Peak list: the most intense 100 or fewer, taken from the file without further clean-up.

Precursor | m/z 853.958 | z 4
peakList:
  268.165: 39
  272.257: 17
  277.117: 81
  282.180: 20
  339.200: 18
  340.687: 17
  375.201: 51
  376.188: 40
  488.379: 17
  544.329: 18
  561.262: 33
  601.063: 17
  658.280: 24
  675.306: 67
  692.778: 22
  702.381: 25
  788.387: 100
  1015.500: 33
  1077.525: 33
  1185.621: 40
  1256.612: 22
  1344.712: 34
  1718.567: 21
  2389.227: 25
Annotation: int(PIG) (268.165), int(FE) (277.117), int(PQI) (339.200), b3 (375.201), int(FEV) (376.188), y5 (561.262), y6-NH3 (658.280), y6 (675.306), b6 (702.381), y7 (788.387), y11 (1185.621)
Putative peptide: NLFEVVPQIANAIKETYSPIGLNILNNNGEK
Probability: 0.60
Measured neutral mass: 3411.803 Da

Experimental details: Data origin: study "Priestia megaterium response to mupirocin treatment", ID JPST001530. Sample species: Priestia megaterium NBRC 15308 = ATCC 14581. Sample conditions: strain: NBRC 15308 (ATCC 14581). For digestion, trypsin was used. Acquisition instrument: Q Exactive.